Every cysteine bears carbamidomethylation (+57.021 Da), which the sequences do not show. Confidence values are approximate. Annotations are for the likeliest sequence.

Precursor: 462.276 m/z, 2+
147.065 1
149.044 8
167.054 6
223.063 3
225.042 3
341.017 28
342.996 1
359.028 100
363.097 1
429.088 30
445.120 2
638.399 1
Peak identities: y6 = 638.399
Hits:
1) VWAIGHIK | uncertain
Precursor neutral mass: 922.537 Da

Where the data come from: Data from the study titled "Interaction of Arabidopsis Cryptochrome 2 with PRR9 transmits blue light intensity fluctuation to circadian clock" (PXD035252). The sample originates from Arabidopsis thaliana. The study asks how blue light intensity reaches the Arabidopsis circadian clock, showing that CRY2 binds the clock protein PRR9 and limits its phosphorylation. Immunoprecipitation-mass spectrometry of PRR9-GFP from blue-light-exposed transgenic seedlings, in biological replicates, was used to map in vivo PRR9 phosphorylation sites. Recorded for this sample: genotype: PRR9:PRR9-GFP transgenic; material: seedlings; treatment: blue light 40 µmol m-2 s-1; time: 5 h blue light from ZT0 (ZT5); medium: MS medium with 3% sucrose; extract: GFP-Trap immunoprecipitation of PRR9-GFP, on-bead trypsin digest. The enzyme used for digestion was trypsin. MS instrument: Orbitrap Fusion Lumos | fragmentation: HCD.